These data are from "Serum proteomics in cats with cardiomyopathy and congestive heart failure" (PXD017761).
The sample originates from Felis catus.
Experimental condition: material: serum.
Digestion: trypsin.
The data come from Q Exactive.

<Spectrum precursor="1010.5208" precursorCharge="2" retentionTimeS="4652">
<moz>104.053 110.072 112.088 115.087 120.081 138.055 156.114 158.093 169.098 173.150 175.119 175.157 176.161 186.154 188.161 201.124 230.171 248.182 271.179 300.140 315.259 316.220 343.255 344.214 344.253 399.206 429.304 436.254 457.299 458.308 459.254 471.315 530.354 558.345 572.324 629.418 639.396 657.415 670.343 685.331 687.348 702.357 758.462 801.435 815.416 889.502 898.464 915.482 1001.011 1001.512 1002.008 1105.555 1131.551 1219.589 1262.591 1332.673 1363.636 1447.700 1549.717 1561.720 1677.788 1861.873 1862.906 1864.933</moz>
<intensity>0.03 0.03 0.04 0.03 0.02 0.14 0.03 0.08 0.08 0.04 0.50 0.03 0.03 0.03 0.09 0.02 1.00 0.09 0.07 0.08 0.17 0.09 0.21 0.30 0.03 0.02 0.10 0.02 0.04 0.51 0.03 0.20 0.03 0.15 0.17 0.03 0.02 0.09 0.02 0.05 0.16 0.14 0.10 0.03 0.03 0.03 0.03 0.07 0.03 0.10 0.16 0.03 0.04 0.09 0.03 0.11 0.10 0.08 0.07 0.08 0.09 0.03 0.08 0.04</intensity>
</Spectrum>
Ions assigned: Imm-M 104.053, Imm-R-NH3 112.088, y1-NH3 158.093, y1 175.119, whole tag 230.171, internal PAM 300.140, a1 315.259, b1 343.255, internal VPAM 399.206, b2 471.315, a3 530.354, b3 558.345, a4 629.418, b4-H2O 639.396, b4 657.415, y6-NH3 685.331, y6 702.357, b5 758.462, y7 801.435, b6 889.502, y8 915.482, precursor-H2O++ 1001.512, precursor-NH3++ 1002.008, y10 1131.551, y11 1262.591, y12 1363.636, y14 1549.717, y15 1677.788
Proposed peptide: [+229.1629]-IQSVTMSENVPAMVER
Match probability: 99%
Modified residues: a TMT 6/10/11-plex tag on the N-terminus; Elemental formula: C82[13C]4H147N22[15N]O28S2; Monoisotopic mass: 2019.0332 Da; Bonds covered: 10 of 15; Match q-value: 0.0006; Taxon: Felis catus